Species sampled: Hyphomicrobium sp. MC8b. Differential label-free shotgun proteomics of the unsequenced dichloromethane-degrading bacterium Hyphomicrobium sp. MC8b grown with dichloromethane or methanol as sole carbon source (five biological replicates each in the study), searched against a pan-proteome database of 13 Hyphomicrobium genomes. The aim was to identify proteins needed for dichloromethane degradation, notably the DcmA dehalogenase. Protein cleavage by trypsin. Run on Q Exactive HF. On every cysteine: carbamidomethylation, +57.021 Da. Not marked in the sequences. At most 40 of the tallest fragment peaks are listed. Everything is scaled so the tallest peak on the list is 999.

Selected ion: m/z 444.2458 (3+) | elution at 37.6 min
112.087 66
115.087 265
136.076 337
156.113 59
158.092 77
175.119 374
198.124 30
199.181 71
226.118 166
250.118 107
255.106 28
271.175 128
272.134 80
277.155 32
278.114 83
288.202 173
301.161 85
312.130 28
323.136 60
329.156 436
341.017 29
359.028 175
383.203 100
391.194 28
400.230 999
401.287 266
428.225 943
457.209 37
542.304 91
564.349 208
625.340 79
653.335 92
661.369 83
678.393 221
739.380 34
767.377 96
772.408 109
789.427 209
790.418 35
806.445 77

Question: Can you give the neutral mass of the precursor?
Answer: M = (m/z − 1.00728) × 3 = 1329.716 Da.

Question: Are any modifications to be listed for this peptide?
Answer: No reportable modification.

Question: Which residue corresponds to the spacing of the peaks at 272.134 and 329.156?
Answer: The gap equals 57.022 and corresponds to glycine (G), which has a residue mass of 57.021.

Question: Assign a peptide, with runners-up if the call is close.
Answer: RDGVPQNYILR
Assignment confidence: 99%

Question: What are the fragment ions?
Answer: 112.087 -> imm(R-NH3), 136.076 -> imm(Y), 158.092 -> y1-NH3, 175.119 -> y1, 198.124 -> int PQ-CO, 226.118 -> int PQ, 250.118 -> int NY-CO, 255.106 -> b2-NH3, 271.175 -> y2-NH3, 272.134 -> b2, 277.155 -> int YI, 278.114 -> int NY, 288.202 -> y2, 301.161 -> a3, 312.130 -> b3-NH3, 329.156 -> b3, 391.194 -> int NYI, 400.230 -> a4, 401.287 -> y3, 428.225 -> b4, 457.209 -> b8-NH3(2+), 564.349 -> y4, 625.340 -> a6, 653.335 -> b6, 661.369 -> y5-NH3, 678.393 -> y5, 739.380 -> a7, 767.377 -> b7, 789.427 -> y6-NH3, 806.445 -> y6

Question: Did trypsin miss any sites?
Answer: Missed after R1; count 1.